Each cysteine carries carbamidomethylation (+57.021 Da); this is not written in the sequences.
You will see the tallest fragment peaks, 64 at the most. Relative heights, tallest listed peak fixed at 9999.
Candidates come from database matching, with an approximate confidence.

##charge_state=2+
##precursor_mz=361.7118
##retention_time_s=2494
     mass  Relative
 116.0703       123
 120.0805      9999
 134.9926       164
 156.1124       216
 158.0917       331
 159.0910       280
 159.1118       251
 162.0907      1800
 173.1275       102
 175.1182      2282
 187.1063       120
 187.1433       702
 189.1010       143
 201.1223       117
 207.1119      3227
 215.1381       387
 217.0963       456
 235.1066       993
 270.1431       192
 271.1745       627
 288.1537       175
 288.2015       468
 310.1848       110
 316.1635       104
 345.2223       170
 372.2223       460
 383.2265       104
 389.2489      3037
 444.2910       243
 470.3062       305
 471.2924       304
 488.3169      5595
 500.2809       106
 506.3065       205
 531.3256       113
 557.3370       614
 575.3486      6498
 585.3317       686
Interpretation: FSVTLR - near certain, 99%
Modifications: none
Chemical formula: C33H55N9O9
Precursor error: -4.5 ppm
Bond coverage: 5 of 5
Protein: RNA polymerase II-associated protein 1 (RPAP1, Q9BWH6)
Observed mass: 721.409 Da
Interpreted peaks:
120.0805 immonium F
158.0917 y1-17
159.1118 internal SV-28
173.1275 internal VT-28
175.1182 y1
187.1063 internal SV
187.1433 internal TL-28
201.1223 internal VT
207.1119 a2
215.1381 internal TL
217.0963 b2-18
235.1066 b2
270.1431 internal SVT-18
271.1745 y2-17
288.1537 internal SVT
288.2015 y2
316.1635 b3-18
372.2223 y3-17
389.2489 y3
470.3062 y4-18
471.2924 y4-17
488.3169 y4
557.3370 y5-18
575.3486 y5

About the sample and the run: In terms of species, the sample is from Homo sapiens. Enzyme used for proteolysis: trypsin. Fragmentation = HCD.